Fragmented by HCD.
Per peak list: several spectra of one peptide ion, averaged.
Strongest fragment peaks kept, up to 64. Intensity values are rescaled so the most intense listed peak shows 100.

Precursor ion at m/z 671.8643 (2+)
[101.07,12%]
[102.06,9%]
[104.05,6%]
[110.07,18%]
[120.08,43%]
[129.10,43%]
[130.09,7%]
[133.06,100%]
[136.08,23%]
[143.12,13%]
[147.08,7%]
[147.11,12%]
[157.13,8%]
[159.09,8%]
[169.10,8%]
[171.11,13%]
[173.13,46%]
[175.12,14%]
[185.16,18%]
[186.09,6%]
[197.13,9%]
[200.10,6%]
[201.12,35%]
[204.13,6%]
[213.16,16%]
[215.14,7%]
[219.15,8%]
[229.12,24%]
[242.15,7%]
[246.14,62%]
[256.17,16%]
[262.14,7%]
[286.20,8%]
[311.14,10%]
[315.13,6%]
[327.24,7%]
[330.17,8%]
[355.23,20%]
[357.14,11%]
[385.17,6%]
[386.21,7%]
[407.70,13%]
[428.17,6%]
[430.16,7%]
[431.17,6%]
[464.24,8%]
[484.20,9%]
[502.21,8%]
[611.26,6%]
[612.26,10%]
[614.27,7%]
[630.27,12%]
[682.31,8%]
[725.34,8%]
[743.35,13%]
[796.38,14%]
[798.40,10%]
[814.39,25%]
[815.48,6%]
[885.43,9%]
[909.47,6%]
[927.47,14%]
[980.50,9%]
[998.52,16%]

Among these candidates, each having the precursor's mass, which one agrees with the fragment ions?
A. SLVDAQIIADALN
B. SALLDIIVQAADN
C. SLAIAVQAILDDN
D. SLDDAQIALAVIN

It is D, SLDDAQIALAVIN.

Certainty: near certain, 99%
Peak annotations: 133.06 -> y1 | 246.14 -> y2 | 201.12 -> b2 | 431.17 -> b4 | 502.21 -> b5 | 630.27 -> b6 | 743.35 -> b7 | 814.39 -> b8 | 927.47 -> b9 | 998.52 -> b10 | 229.12 -> y2-NH3 | 484.20 -> b5-H2O | 612.26 -> b6-H2O | 725.34 -> b7-H2O | 796.38 -> b8-H2O | 909.47 -> b9-H2O | 980.50 -> b10-H2O | 173.13 -> a2 | 143.12 -> AV-CO internal | 171.11 -> AV internal | 185.16 -> VI-CO internal | 200.10 -> AQ internal | 213.16 -> VI internal | 242.15 -> QI internal | 256.17 -> ALA internal | 315.13 -> DAQ internal | 355.23 -> ALAV internal | 430.16 -> DDAQ internal | 101.07 -> immonium Q